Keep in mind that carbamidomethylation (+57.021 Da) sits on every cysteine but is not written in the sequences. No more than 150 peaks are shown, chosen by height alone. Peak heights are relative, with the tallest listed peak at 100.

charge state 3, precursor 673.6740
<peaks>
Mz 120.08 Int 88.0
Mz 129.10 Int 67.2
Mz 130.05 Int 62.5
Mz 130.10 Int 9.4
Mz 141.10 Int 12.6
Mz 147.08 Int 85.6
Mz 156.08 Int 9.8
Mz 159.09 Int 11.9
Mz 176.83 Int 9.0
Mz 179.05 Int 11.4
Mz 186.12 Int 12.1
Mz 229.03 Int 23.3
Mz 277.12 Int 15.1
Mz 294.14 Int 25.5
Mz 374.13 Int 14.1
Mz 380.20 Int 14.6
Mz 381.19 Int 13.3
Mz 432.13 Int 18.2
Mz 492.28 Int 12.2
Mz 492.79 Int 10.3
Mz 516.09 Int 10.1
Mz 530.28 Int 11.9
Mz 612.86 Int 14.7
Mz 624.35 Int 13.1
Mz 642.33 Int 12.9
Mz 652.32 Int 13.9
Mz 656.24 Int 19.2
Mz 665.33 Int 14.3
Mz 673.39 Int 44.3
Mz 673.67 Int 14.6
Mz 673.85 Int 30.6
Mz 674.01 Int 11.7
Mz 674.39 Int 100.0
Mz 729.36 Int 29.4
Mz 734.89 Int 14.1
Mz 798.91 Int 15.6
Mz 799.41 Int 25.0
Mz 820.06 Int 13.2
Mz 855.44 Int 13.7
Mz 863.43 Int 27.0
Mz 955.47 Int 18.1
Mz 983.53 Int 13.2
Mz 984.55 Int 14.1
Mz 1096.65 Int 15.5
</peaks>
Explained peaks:
- 147.08: y1 +Q
- 294.14: y2 +F
- 492.28: b8^2
- 1096.65: b9 +L
- 612.86: b10^2 +Q
- 798.91: b13^2 +ENE
- 863.43: b14^2 +E
- 130.05: y1-NH3
- 277.12: y2-NH3
- 673.67: parent^3
- 120.08: immonium F
- 492.79: b8^2 M+1
- 674.01: parent^3 M+1
- 799.41: b13^2 M+1
Call: KLERLQSQLQENEEFQ
Probability correct: 0.90
Modifications: none; Chemical formula: C86H139N25O31; Explained intensity: 41%; Bond coverage: 6 of 15; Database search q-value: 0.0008; Protein: Microtubule-actin cross-linking factor 1, isoforms 1/2/3/4/5 (MACF1, Q9UPN3); Organism: Homo sapiens; Observed mass: 2018.000 Da

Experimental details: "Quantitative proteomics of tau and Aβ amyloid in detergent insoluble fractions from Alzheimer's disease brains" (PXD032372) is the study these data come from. The sample was taken from Homo sapiens. Sample conditions: material: frontal cortex; clinical group: Alzheimer's disease. Digest: Lys-N. Fragmentation was carried out by HCD, with Orbitrap Eclipse as the instrument.